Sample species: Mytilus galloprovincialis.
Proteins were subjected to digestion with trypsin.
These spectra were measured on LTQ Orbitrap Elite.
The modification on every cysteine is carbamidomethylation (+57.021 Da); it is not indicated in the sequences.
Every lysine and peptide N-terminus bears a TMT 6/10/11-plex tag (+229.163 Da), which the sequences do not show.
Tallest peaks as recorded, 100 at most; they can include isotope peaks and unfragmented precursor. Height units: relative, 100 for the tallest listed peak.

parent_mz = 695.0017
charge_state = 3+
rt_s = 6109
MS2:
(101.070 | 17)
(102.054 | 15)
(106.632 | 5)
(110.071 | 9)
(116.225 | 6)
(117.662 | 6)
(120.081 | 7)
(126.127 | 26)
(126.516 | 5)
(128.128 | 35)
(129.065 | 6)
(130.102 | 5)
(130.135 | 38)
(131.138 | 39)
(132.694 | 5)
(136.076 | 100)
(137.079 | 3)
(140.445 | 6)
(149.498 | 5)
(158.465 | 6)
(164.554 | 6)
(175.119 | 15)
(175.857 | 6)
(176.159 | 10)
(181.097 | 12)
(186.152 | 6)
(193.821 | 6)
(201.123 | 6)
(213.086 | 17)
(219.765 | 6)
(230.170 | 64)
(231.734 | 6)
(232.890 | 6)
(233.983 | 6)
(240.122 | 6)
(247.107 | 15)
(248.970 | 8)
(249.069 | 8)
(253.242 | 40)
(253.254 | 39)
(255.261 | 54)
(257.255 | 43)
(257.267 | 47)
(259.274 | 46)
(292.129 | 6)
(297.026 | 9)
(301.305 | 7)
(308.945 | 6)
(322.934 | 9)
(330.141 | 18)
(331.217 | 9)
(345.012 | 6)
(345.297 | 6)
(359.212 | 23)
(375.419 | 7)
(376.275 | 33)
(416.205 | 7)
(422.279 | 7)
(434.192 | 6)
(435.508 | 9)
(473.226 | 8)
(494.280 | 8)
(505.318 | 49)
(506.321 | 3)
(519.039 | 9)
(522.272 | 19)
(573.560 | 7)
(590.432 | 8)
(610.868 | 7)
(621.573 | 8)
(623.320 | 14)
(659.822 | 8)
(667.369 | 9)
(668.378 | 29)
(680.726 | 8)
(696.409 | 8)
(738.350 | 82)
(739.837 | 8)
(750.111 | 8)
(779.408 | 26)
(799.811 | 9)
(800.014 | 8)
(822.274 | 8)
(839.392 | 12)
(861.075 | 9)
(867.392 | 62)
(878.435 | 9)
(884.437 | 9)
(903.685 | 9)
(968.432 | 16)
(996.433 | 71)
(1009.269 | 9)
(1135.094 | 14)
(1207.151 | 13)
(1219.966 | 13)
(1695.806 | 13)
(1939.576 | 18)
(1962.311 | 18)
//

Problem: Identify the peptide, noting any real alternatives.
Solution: EYTDEEYQQYEK (0.99)

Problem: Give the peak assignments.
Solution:
376.28,y1
505.32,y2
668.38,y3
359.21,b1
522.27,b2
623.32,b3
738.35,b4
867.39,b5
996.43,b6
779.41,y4-NH3
331.22,a1
494.28,a2
839.39,a5
101.07,imm(Q)
102.05,imm(E)
136.08,imm(Y)
230.17,cleaved tag
126.13,reporter ion
128.13,reporter ion
130.14,reporter ion
131.14,reporter ion
137.08,imm(Y) isotope
506.32,y2 isotope

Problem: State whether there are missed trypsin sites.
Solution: Missed sites: 0.

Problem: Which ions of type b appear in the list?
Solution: b1, b2, b3, b4, b5 and b6.